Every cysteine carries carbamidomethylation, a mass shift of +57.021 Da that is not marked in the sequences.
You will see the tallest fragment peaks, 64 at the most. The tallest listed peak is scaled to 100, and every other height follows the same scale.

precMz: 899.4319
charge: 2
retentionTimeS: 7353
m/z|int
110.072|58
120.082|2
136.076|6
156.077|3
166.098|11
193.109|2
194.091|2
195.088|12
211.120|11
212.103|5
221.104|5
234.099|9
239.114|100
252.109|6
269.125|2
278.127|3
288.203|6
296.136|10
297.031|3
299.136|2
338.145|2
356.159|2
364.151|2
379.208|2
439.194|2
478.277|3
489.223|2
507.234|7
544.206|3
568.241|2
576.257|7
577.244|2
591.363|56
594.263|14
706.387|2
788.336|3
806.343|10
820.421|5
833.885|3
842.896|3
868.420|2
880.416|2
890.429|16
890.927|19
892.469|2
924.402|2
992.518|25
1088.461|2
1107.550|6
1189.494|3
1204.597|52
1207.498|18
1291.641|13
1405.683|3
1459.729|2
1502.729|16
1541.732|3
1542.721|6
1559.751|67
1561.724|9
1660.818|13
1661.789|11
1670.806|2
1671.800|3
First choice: HTGPNSPDTANDGFVRL
Confidence: 0.99
Mods: none
Chemical formula: C76H116N24O27
Calculated mass: 1796.8442 Da
Precursor error: +2.8 ppm
Matched intensity: 82%
Cleavages seen: 11 of 16
Measured neutral mass: 1796.849 Da
Order not shown by the fragments: H1-T2, T9-N11, G13-V15
Marked peaks:
H immonium: 110.072
F immonium: 120.082
a2: 211.120
internal PN: 212.103
b2-18: 221.104
b2: 239.114
internal GPN: 269.125
b3-18: 278.127
y2: 288.203
b3: 296.136
internal PNS: 299.136
internal GPNS: 356.159
b5-18: 489.223
b5: 507.234
b6-18: 576.257
b6-17: 577.244
y5: 591.363
b6: 594.263
y6: 706.387
b8-18: 788.336
b8: 806.343
b16^2+: 833.885
p-18^2+: 890.429
p-17^2+: 890.927
y9: 992.518
y10: 1107.550
b12-18: 1189.494
y11: 1204.597
b12: 1207.498
y12: 1291.641
y13: 1405.683
y14: 1502.729
y15-18: 1541.732
y15-17: 1542.721
y15: 1559.751

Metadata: Sampled organism(s): Homo sapiens. Peptides were fragmented with HCD.